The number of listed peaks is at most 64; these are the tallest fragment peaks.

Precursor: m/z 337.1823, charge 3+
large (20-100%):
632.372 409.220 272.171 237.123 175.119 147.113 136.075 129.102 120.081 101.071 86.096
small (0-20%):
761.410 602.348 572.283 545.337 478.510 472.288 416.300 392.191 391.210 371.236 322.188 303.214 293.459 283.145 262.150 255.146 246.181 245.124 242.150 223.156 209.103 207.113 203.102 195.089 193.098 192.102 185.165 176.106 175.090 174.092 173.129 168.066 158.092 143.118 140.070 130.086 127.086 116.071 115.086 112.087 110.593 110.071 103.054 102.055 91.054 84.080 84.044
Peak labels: y1 (175.12), y2 (303.21), y3 (416.30), y4 (545.34), y5 (632.37), y6 (761.41), y1-NH3 (158.09), imm. E-H2O (84.04), imm. K-NH3 (84.08), imm. L/I (86.10), imm. E (102.06), imm. R-NH3 (112.09), imm. F (120.08)
Ranking:
1. FTESELKR, probability 99%
Formula: C44H72N12O15
Calculated mass: 1008.5240 Da
Precursor error: +1.0 ppm
Explained intensity: 37%
Bonds covered: 6 of 7
From protein: lipoate--protein ligase (TGME49_271820, S8EYM8)
Observed mass: 1008.525 Da
Stretches of unproven order: F1-T2

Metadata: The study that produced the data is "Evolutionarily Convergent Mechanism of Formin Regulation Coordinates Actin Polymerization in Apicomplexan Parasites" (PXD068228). Sample from Toxoplasma gondii ME49. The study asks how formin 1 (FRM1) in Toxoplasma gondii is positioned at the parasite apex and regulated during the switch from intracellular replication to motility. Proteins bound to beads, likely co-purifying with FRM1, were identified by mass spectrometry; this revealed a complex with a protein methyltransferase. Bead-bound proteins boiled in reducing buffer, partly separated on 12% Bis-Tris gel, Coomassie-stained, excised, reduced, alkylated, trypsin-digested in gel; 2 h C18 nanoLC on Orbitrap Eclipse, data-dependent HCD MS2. The sample: strain: ME49; extract: in-gel tryptic digest. Proteins were digested with trypsin. The mass spectrometer used for acquisition was Orbitrap Eclipse.